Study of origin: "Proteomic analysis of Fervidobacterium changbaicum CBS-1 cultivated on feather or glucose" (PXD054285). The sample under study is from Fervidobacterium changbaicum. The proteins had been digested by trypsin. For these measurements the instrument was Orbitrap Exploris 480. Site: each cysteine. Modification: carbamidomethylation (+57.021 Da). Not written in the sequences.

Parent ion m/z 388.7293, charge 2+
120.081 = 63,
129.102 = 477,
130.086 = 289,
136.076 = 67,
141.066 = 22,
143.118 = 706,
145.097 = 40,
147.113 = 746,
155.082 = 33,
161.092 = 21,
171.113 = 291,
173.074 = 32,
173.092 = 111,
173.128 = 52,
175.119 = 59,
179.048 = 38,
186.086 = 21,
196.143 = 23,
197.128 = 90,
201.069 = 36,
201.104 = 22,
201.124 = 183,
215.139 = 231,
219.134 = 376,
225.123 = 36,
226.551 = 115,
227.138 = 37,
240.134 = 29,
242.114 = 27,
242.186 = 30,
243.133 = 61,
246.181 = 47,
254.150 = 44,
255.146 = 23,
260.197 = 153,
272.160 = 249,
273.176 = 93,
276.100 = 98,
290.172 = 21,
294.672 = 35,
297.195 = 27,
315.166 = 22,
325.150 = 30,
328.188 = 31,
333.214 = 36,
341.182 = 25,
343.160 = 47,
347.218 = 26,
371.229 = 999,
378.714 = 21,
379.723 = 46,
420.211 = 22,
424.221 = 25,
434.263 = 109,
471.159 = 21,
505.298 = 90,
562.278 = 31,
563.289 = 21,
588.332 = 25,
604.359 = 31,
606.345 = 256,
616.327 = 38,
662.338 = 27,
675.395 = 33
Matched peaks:
y1-H2O	129.102
y1-NH3	130.086
a2	143.118
internal TA-CO	145.097
y1	147.113
internal TA-H2O	155.082
b2	171.113
internal TA	173.092
internal LT-H2O	197.128
internal LT	215.139
y2	246.181
b3-H2O	254.150
b3	272.160
y6-H2O++	294.672
y3	333.214
precursor-H2O++	379.723
y4	434.263
y5	505.298
y6-H2O	588.332
y6	606.345
Best candidate: GLTATSVK
Conf.: 0.99
Molecular formula: C33H61N9O12
Cleavages seen: 6 of 7
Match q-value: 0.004
Protein match: YeeE/YedE family protein (CBS1_01885, A0ABX5QQ89)
Protein positions: 114-121
Taxon: Fervidobacterium changbaicum
Observed mass: 775.444 Da
Specificity: one end was not made by the enzyme